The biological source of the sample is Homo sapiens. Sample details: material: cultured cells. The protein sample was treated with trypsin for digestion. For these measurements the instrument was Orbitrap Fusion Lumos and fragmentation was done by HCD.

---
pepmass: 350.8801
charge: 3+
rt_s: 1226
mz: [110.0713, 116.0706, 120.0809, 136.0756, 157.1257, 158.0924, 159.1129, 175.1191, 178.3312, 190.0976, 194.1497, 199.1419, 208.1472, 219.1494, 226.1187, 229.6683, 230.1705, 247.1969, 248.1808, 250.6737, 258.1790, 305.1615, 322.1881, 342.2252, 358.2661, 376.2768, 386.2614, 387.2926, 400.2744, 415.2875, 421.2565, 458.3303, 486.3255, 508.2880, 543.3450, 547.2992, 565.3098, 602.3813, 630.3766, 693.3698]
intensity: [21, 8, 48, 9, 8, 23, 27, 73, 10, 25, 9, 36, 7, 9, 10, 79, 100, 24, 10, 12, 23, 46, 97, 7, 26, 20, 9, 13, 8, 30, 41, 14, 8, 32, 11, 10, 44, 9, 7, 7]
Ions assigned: whole tag = 230.1705 | y2 = 322.1881 | y1 = 175.1191 | imm F = 120.0809 | y2-NH3 = 305.1615 | y5 = 565.3098 | y3 = 421.2565 | b2-H2O^2 = 199.1419 | y4 = 508.2880 | b2 = 415.2875 | y1-NH3 = 158.0924 | a3 = 458.3303 | a2 = 387.2926 | b4 = 543.3450 | y5-H2O = 547.2992 | a5 = 602.3813 | b3 = 486.3255 | b2^2 = 208.1472 | b5 = 630.3766 | y7 = 693.3698
Match: K(tmt)GAGSVFR - 0.55; (tmt)-KGAGSVFR - 0.40
From protein: Large ribosomal subunit protein uL2 (RPL8, P62917) | Location: 10-17